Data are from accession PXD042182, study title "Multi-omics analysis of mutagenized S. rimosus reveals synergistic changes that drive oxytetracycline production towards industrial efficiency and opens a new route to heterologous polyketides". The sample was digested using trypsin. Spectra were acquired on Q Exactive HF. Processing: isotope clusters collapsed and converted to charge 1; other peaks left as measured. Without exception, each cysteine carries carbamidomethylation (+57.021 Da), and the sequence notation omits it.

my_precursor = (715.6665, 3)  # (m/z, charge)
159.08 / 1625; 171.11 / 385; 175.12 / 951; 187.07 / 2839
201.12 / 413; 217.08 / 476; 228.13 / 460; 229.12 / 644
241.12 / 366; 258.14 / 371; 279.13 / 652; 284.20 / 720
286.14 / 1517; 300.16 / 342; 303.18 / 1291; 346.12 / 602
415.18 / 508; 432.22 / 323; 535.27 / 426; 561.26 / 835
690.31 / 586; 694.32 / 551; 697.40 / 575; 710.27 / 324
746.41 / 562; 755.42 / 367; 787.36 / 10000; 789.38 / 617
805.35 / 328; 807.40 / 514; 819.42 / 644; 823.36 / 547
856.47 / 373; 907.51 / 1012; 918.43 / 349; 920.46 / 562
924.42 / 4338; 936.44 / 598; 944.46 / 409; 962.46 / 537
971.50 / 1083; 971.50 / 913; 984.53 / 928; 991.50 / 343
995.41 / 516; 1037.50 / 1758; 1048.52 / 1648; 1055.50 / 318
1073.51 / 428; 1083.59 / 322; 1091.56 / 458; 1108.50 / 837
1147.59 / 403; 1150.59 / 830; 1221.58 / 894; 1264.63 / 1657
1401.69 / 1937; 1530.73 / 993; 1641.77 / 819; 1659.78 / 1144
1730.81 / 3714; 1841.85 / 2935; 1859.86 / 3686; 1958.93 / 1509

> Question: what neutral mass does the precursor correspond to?
2143.978 Da, which is the difference m/z − 1.00728 multiplied by 3.

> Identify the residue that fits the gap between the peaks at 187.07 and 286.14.
With a residue mass of 99.07, valine (V) matches the gap of 99.07.

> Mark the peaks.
{"y1": 175.12, "y2": 303.18, "y3": 432.22, "y4": 561.26, "y5": 690.31, "y6": 787.36, "y7": 924.42, "y8": 1037.50, "y9": 1150.59, "y10": 1264.63, "y11": 1401.69, "y12": 1530.73, "y13": 1659.78, "y14": 1730.81, "y15": 1859.86, "y16": 1958.93, "b2": 187.07, "b3": 286.14, "b4": 415.18, "b9": 995.41, "b10": 1108.50, "b11": 1221.58, "y13-H2O": 1641.77, "y15-H2O": 1841.85, "a2": 159.08, "a3": 258.14, "internal AV": 171.11, "internal VE-CO": 201.12, "internal NL": 228.13, "internal VE": 229.12, "internal AVE": 300.16}

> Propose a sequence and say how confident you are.
1. DAVEAEEHNLLHPEEEQR (99%)